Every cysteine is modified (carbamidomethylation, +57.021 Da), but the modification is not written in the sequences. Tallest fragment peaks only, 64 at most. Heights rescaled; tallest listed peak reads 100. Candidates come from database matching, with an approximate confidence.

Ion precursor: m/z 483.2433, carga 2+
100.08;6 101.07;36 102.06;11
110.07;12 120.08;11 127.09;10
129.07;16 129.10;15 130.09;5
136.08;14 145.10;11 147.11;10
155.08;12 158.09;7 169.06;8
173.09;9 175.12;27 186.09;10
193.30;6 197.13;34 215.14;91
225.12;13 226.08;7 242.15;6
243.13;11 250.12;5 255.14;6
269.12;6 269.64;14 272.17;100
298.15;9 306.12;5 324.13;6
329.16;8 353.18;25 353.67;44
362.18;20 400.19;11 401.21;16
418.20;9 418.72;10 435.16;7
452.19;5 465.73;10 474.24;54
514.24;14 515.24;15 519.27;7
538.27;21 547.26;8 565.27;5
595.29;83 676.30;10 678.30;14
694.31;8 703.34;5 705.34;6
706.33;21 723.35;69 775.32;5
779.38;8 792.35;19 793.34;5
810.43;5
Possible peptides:
1. EIQGHEPR (confidence 0.70)
2. EIQGHQ[+0.9840]PR (confidence 0.20)
Assignments for the leading candidate:
mz,ion
175.12,y1
272.17,y2
401.21,y3
538.27,y4
269.64,y4++
595.29,y5
298.15,y5++
723.35,y6
362.18,y6++
418.72,y7++
243.13,b2
565.27,b5
694.31,b6
158.09,y1-NH3
255.14,y2-NH3
705.34,y6-H2O
706.33,y6-NH3
353.67,y6-NH3++
225.12,b2-H2O
547.26,b5-H2O
676.30,b6-H2O
102.06,a1
215.14,a2
474.24,precursor-H2O++
186.09,internal-QG
242.15,internal-IQ
306.12,internal-GHE-H2O
324.13,internal-GHE
452.19,internal-QGHE
101.07,immonium Q
110.07,immonium H

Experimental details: Species of origin: Homo sapiens. Proteolytic enzyme: trypsin. The data were collected using HCD fragmentation.